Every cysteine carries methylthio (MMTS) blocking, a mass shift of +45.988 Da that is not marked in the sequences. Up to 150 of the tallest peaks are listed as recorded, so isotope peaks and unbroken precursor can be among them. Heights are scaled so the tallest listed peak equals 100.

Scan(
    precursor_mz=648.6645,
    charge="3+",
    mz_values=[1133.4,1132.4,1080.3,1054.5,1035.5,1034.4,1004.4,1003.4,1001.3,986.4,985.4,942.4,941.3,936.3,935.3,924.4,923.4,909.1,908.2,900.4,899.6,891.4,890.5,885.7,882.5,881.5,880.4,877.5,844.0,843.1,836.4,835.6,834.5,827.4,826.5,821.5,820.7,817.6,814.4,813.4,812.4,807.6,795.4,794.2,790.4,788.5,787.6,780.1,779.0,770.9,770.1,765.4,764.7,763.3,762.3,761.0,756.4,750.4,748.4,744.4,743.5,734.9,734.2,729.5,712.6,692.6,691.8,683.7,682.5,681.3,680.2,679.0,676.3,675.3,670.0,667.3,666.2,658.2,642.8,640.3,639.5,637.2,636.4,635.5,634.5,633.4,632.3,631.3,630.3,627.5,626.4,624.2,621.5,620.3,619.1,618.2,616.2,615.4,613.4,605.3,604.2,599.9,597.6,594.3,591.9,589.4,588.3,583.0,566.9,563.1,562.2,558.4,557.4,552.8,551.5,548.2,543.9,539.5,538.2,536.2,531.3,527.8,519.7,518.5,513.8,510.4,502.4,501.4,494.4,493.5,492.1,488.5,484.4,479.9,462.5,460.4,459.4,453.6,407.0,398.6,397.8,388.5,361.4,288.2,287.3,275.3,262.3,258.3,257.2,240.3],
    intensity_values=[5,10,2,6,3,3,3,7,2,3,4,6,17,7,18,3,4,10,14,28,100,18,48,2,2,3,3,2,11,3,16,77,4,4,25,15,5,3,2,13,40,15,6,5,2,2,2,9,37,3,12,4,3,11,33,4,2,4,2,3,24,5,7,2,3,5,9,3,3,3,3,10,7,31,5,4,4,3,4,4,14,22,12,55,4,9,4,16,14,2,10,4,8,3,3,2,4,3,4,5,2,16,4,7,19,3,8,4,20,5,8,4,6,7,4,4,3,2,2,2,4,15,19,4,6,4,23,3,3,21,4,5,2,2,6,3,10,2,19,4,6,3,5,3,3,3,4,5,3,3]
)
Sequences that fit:
- FREEAEKLEHSEALQK, 0.99
PTMs: none | Molecular formula: C84H134N24O29 | Calculated mass: 1942.9749 Da | Precursor error: -1.6 ppm | Backbone bonds with an ion: 12 of 15 | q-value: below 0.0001 | Protein match: Mitochondrial import inner membrane translocase subunit TIM44 (BEMITA_LOCUS12221, A0A9P0F9J2) | Organism: Bemisia tabaci | Precursor neutral mass: 1942.972 Da
Peak labels: y4 459.4, y4 13C 460.4, b8-18^2+ 493.5, b8^2+ 502.4, y9^2+ 527.8, b4 562.2, b9^2+ 566.9, y5 588.3, y5 13C 589.4, y10^2+ 591.9, y15^3+ or b15^3+ 599.9, b10-18^2+ 626.4, b5 633.4, b5 13C 634.5, b10^2+ 635.5, y6 675.3, y6 13C 676.3, b11^2+ 679.0, y12^2+ 691.8, b12^2+ 743.5, b6 762.3, b6 13C 763.3, b13^2+ 779.0, y7 812.4, y7 13C 813.4, b14-18^2+ 826.5, b14^2+ 835.6, b7 890.5, b7 13C 891.4, b15^2+ 899.6, y8 941.3, y8 13C 942.4, b8 1003.4, b8 13C 1004.4, y9 1054.5

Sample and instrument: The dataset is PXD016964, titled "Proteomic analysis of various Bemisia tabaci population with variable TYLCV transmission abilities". Source species: Bemisia tabaci. Conditions of this sample: material: whole adult insects; medium: cotton seedlings. Proteolysis: trypsin. Spectra from LTQ Orbitrap Velos. Low-resolution MS/MS; allow 0.5 m/z on fragment masses.